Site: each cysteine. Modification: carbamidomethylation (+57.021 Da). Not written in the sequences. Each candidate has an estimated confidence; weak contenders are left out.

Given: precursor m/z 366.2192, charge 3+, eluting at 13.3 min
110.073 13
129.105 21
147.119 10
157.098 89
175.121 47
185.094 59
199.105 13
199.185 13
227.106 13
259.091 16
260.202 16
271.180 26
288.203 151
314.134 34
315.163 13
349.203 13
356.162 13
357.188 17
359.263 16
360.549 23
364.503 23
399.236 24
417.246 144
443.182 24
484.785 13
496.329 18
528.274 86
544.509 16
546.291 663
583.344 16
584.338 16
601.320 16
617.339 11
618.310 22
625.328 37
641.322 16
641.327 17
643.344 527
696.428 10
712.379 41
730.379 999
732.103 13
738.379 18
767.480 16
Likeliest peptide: KNSASLHVLK 90%
PTMs: none; Calculated monoisotopic mass: 1095.6400 Da; Mass error: -3.9 ppm; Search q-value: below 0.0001; Measured neutral mass: 1095.636 Da; Stretches of unproven order: N2-S3, S5-L6, L9-K10
What each peak is: 110.073 immonium H, 260.202 y2, 359.263 y3, 360.549 p-NH3^3, 484.785 y9^2, 496.329 y4, 601.320 b6, 696.428 y6, 738.379 b7, 767.480 y7

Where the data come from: The protein sample was treated with trypsin for digestion.